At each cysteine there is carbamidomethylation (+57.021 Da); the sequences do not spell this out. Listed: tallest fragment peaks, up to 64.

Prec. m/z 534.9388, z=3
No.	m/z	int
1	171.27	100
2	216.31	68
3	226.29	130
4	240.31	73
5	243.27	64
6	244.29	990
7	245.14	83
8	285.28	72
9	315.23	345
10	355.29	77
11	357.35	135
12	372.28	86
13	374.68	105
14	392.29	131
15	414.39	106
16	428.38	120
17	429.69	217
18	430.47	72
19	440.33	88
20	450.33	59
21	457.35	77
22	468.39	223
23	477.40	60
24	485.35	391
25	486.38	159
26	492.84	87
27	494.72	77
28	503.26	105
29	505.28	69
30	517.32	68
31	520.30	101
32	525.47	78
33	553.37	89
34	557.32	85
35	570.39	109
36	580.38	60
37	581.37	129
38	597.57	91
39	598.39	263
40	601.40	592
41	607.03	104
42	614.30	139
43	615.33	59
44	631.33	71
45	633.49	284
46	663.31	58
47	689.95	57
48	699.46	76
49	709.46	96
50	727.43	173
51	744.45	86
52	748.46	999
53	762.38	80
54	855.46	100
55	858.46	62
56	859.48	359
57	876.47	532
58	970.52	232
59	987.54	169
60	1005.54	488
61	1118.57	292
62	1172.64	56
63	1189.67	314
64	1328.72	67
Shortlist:
  GINEALEQFDEIPK, 0.99
PTMs: none; Formula: C71H111N17O25; Calculated monoisotopic mass: 1601.7937 Da; Cleavages seen: 11 of 13; Neutral mass: 1601.795 Da; Order taken from the database: G1-I2, P13-K14
Fragment annotation: y2 at 244.29, y3 at 357.35, y4 at 486.38, y5 at 601.40, y6 at 748.46, y6++ at 374.68, y7 at 876.47, y8 at 1005.54, y8++ at 503.26, y9 at 1118.57, y10 at 1189.67, b2 at 171.27, b3 at 285.28, b4 at 414.39, b5 at 485.35, b6 at 598.39, b7 at 727.43, b8 at 855.46, b8++ at 428.38, y2-H2O at 226.29, y4-H2O at 468.39, y7-H2O at 858.46, y7-NH3 at 859.48, y8-H2O at 987.54, y10-NH3 at 1172.64, b6-H2O at 580.38, b6-NH3 at 581.37, b7-H2O at 709.46, b7-H2O++ at 355.29, b9-H2O++ at 492.84, a5 at 457.35, a6 at 570.39

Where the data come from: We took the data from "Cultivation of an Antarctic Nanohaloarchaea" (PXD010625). Cell pellet bead-beaten in RIPA buffer; proteins separated on 3-8% Tris-acetate gel, silver-stained, sliced by size range, reduced, alkylated, trypsin-digested in gel; nanoLC-MS/MS on Orbitrap Fusion Lumos. Conditions of this sample: run type: fraction series; organism: Candidatus Nanohaloarchaeum antarcticus with Halorubrum lacusprofundi (enrichment co-culture); material: cells (whole cell protein extract); extract: SDS-PAGE gel slice, in-gel trypsin digest; fraction: gel slice 52-95 kDa. Digested with trypsin. Source instrument: Orbitrap Fusion Lumos. Fragment masses are of low resolution, good to about 0.5 m/z.